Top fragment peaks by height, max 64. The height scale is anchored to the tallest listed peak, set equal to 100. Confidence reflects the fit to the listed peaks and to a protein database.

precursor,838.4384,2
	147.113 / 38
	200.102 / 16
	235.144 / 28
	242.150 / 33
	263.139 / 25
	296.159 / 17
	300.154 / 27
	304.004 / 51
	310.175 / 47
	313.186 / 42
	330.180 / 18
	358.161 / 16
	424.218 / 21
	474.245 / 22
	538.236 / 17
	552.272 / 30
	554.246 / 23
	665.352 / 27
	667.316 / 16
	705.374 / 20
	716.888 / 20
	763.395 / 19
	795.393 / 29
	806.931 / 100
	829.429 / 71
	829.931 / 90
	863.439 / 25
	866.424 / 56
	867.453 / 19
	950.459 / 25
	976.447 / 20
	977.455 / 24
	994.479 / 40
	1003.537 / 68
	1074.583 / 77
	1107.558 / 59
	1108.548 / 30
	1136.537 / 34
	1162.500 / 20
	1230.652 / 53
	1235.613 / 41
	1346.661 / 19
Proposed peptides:
1. QALQQLQAQLEDYK - 0.99
Modified residues: none; Molecular formula: C73H118N20O25; Precursor error: +2.7 ppm; Share of listed intensity explained: 50%; Backbone bonds with an ion: 10 of 13; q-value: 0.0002; Source protein: Cingulin (CGN, F1MYN2); Protein positions: 873-886; Organism: Bos taurus; Precursor neutral mass: 1674.862 Da
Identified fragments: 147.113 is y1, 200.102 is b2, 242.150 is internal LQ, 296.159 is b3-NH3, 310.175 is y2, 313.186 is b3, 358.161 is internal LED, 424.218 is b4-NH3, 552.272 is b5-NH3, 554.246 is y4, 665.352 is b6-NH3, 795.393 is y6, 829.429 is p-H2O++, 829.931 is p-NH3++, 866.424 is y7, 977.455 is y8-NH3, 994.479 is y8, 1107.558 is y9, 1235.613 is y10, 1346.661 is y11-NH3
Probable co-eluting peptide: LADFGVAGQLTDTQIK, charge 2, m/z 838.95; its peaks: 300.154 is b3, 705.374 is y6, 1003.537 is y9, 1074.583 is y10

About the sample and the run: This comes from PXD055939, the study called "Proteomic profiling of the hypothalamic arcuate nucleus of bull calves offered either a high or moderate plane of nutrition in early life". Sample from Bos taurus. Experimental condition: material: hypothalamic arcuate nucleus. Protein digestion was performed with trypsin. Tandem mass spectra were obtained on Q Exactive HF by means of HCD fragmentation.